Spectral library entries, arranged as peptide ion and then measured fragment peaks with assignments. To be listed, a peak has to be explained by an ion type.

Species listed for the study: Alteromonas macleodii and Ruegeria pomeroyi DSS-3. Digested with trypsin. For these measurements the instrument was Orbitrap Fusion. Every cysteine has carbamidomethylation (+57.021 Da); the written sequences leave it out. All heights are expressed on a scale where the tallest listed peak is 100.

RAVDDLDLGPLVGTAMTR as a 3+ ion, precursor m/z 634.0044
<pre>
(155.08, 16) "internal-GP"
(171.11, 14) "internal-AV"
(175.12, 23) "y(1)"
(183.15, 44) "internal-PL-CO"
(201.12, 8) "internal-DL-CO"
(211.14, 25) "internal-PL"
(229.12, 7) "internal-DL"
(259.14, 6) "y(2)-NH3"
(268.17, 15) "internal-LGP"
(286.14, 7) "internal-AVD"
(310.21, 4) "internal-PLV"
(344.14, 5) "internal-DDL"
(407.21, 7) "y(3)"
(442.24, 11) "b(4)"
(469.24, 5) "b(9)-H2O++"
(473.26, 10) "y(9)++"
(478.24, 17) "y(4)"
(526.77, 12) "b(10)++"
(557.27, 32) "b(5)"
(579.29, 15) "y(5)"
(618.30, 12) "y(6)-H2O"
(670.35, 9) "b(6)"
(717.37, 7) "y(7)-H2O"
(735.38, 65) "y(7)"
(785.38, 100) "b(7)"
(848.47, 15) "y(8)"
(898.46, 19) "b(8)"
(927.49, 10) "a(9)"
(937.47, 7) "b(9)-H2O"
(945.52, 29) "y(9)"
(955.48, 90) "b(9)"
(1002.54, 17) "y(10)"
(1137.62, 8) "a(11)"
(1165.62, 14) "b(11)"
</pre>
Estimated confidence: 99%

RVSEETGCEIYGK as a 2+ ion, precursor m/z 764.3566
<pre>
(186.12, 14) "y(2)-H2O"
(187.11, 6) "y(2)-NH3"
(204.13, 67) "y(2)"
(347.10, 4) "internal-GCE"
(367.20, 62) "y(3)"
(472.25, 7) "b(4)"
(480.28, 14) "y(4)"
(524.72, 5) "b(9)++"
(601.29, 6) "b(5)"
(702.34, 10) "b(6)"
(755.85, 5) "parent-NH3++"
(759.37, 13) "b(7)"
(1020.44, 21) "a(9)"
(1048.43, 100) "b(9)"
(1133.53, 13) "a(10)"
(1161.51, 47) "b(10)"
(1324.57, 26) "b(11)"
(1381.60, 11) "b(12)"
</pre>
Estimated confidence: 99%

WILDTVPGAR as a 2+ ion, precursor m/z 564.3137
<pre>
(158.09, 3) "y(1)-NH3"
(159.09, 29) "imm. W"
(169.13, 7) "internal-VP-CO"
(173.13, 8) "internal-TV-CO"
(175.12, 12) "y(1)"
(183.11, 2) "internal-TV-H2O"
(197.13, 5) "internal-VP"
(201.12, 10) "internal-TV"
(226.12, 4) "internal-PGA"
(229.12, 5) "internal-LD"
(272.18, 99) "a(2)"
(300.17, 20) "b(2)"
(312.16, 3) "internal-LDT-H2O"
(325.19, 5) "internal-VPGA"
(330.16, 3) "internal-LDT"
(383.20, 23) "y(4)-NH3"
(400.23, 35) "y(4)"
(499.30, 11) "y(5)"
(582.34, 2) "y(6)-H2O"
(600.35, 45) "y(6)"
(697.36, 2) "y(7)-H2O"
(715.37, 36) "y(7)"
(810.45, 5) "y(8)-H2O"
(828.46, 100) "y(8)"
(941.54, 12) "y(9)"
</pre>
Estimated confidence: 99%

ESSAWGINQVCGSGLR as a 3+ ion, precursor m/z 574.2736
<pre>
(158.09, 4) "y(1)-NH3"
(159.09, 38) "imm. W"
(171.11, 7) "internal-GI"
(175.12, 18) "y(1)"
(189.09, 5) "a(2)"
(199.07, 6) "b(2)-H2O"
(217.08, 6) "b(2)"
(228.13, 4) "internal-IN"
(243.11, 17) "internal-NQ"
(285.16, 4) "internal-GIN"
(286.10, 10) "b(3)-H2O"
(325.16, 7) "y(6)++"
(342.18, 4) "internal-NQV"
(345.22, 6) "y(3)"
(357.14, 11) "b(4)-H2O"
(413.21, 6) "internal-GINQ"
(489.28, 36) "y(5)"
(543.22, 9) "b(5)-H2O"
(600.24, 10) "b(6)-H2O"
(618.25, 8) "b(6)"
(631.30, 3) "y(6)-H2O"
(632.28, 4) "y(6)-NH3"
(649.31, 100) "y(6)"
(713.32, 4) "b(7)-H2O"
(731.34, 4) "b(7)"
(748.38, 33) "y(7)"
(859.41, 4) "y(8)-NH3"
(876.43, 8) "y(8)"
(973.45, 6) "b(9)"
(990.47, 10) "y(9)"
</pre>
Estimated confidence: 99%

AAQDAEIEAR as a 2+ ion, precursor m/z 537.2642
<pre>
(158.09, 8) "y(1)-NH3"
(159.08, 3) "internal-DA-CO"
(175.12, 30) "y(1)"
(183.08, 7) "internal-AE-H2O"
(187.07, 5) "internal-DA"
(200.10, 13) "internal-AQ"
(201.09, 12) "internal-AE"
(215.14, 3) "internal-EI-CO"
(216.10, 3) "internal-QD-CO"
(229.13, 6) "y(2)-NH3"
(243.14, 3) "internal-EI"
(244.09, 19) "internal-QD"
(246.16, 58) "y(2)"
(271.14, 8) "b(3)"
(298.10, 14) "internal-DAE-H2O"
(314.17, 3) "internal-AEI"
(315.13, 12) "internal-AQD"
(316.11, 8) "internal-DAE"
(357.19, 3) "y(3)-H2O"
(358.17, 4) "y(3)-NH3"
(369.14, 5) "b(4)-NH3"
(375.20, 37) "y(3)"
(386.17, 7) "b(4)"
(429.20, 3) "internal-DAEI"
(457.22, 42) "y(8)-H2O++"
(488.28, 53) "y(4)"
(599.31, 10) "y(5)-H2O"
(617.32, 41) "y(5)"
(688.36, 67) "y(6)"
(785.38, 4) "y(7)-H2O"
(786.37, 4) "y(7)-NH3"
(803.39, 100) "y(7)"
(913.44, 4) "y(8)-H2O"
(914.42, 27) "y(8)-NH3"
(931.45, 24) "y(8)"
</pre>
Estimated confidence: 99%